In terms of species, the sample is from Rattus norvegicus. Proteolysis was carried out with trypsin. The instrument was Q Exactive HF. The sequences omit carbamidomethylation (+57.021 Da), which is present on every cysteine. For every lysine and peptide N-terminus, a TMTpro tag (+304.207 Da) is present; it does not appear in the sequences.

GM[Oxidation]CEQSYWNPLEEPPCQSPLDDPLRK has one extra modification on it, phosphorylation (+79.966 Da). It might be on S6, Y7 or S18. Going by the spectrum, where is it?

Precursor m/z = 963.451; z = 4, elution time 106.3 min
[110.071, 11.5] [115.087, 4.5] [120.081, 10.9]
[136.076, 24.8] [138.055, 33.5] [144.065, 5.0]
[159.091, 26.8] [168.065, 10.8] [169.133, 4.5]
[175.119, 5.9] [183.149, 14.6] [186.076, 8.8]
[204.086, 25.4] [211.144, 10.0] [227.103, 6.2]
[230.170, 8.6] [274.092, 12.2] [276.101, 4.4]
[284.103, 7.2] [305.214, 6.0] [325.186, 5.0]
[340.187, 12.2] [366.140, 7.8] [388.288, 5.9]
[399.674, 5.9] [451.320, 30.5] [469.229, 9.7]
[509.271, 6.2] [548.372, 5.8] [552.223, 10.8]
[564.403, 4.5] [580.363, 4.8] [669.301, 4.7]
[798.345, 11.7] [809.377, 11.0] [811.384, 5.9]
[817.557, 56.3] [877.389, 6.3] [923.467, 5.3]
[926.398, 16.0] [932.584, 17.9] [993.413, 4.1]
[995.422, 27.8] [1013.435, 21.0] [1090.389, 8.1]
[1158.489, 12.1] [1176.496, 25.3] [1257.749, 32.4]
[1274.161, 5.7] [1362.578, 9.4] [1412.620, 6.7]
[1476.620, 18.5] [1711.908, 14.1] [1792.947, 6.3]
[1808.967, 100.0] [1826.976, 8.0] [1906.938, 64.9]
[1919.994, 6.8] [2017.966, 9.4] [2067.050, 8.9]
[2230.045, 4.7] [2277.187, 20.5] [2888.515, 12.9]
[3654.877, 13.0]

Take b7 at 1176.496, b9 at 1476.620 and y13 at 1906.938: this evidence fits S18 and not Y7. The observation of b6 at 1013.435, b7 at 1176.496 and y13 at 1906.938 is consistent with S18 and inconsistent with S6. GM[Oxidation]CEQSYWNPLEEPPCQS[Phospho]PLDDPLRK, with S18 as the site.

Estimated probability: 0.98
Annotation: 136.076 immonium Y, 159.091 immonium W, 183.149 int. PL-CO, 211.144 int. PL, 227.103 int. EP, 305.214 whole tag, 325.186 int. NPL, 340.187 int. PLE, 451.320 y1, 469.229 int. PLEE, 509.271 b2, 669.301 b3, 798.345 b4, 817.557 y4, 926.398 b5, 932.584 y5, 995.422 b6-H2O, 1013.435 b6, 1158.489 b7-H2O, 1176.496 b7, 1257.749 y8, 1362.578 b8, 1412.620 b9-CH4SO, 1476.620 b9, 1711.908 y12-H3PO4, 1808.967 y13-H3PO4, 1906.938 y13, 2017.966 y14-H2O, 2067.050 y15-H3PO4, 2277.187 y17-H3PO4